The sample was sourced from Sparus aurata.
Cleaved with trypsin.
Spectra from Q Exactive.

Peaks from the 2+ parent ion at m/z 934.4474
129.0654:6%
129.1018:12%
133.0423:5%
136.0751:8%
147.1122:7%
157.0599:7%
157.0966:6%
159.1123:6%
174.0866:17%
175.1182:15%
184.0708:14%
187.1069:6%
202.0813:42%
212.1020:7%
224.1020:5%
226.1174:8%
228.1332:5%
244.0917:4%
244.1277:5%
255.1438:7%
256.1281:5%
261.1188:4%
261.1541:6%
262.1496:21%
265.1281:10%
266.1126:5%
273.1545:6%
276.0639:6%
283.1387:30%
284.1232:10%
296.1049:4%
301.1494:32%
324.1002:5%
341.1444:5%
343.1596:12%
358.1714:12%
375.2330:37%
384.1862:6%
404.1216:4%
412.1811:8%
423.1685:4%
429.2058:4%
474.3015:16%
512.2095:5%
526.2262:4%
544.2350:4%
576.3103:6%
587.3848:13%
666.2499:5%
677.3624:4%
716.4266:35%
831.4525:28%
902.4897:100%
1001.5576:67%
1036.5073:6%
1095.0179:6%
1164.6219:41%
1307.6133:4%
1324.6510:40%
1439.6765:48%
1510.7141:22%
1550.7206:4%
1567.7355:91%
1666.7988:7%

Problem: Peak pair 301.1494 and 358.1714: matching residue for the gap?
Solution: The separation is 57.0220, consistent with glycine (G) at residue mass 57.0215.

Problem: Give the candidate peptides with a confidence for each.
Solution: NSVGADC[Carbamidomethyl]YVADELVLSR
Certainty: almost certain

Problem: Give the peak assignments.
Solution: 129.07 [int GA], 129.10 [int VG-CO], 133.04 [imm C(cam)], 136.08 [imm Y], 157.10 [int VG], 159.11 [int SV-CO], 174.09 [a2], 175.12 [y1], 184.07 [b2-H2O], 187.11 [int SV], 202.08 [b2], 226.12 [int SVG-H2O], 228.13 [int VGA], 244.09 [int GAD], 244.13 [int SVG], 262.15 [y2], 273.15 [a3], 276.06 [int DC[Carbamidomethyl]], 283.14 [b3-H2O], 284.12 [b3-NH3], 296.10 [int C[Carbamidomethyl]Y-CO], 301.15 [b3], 324.10 [int C[Carbamidomethyl]Y], 341.14 [b4-NH3], 343.16 [int VGAD], 358.17 [b4], 375.23 [y3], 404.12 [int GADC[Carbamidomethyl]], 412.18 [b5-NH3], 423.17 [int C[Carbamidomethyl]YV], 429.21 [b5], 474.30 [y4], 526.23 [b6-H2O], 544.24 [b6], 587.38 [y5], 716.43 [y6], 831.45 [y7], 902.49 [y8], 1001.56 [y9], 1164.62 [y10], 1307.61 [y11-NH3], 1324.65 [y11], 1439.68 [y12], 1510.71 [y13], 1550.72 [y14-NH3], 1567.74 [y14], 1666.80 [y15]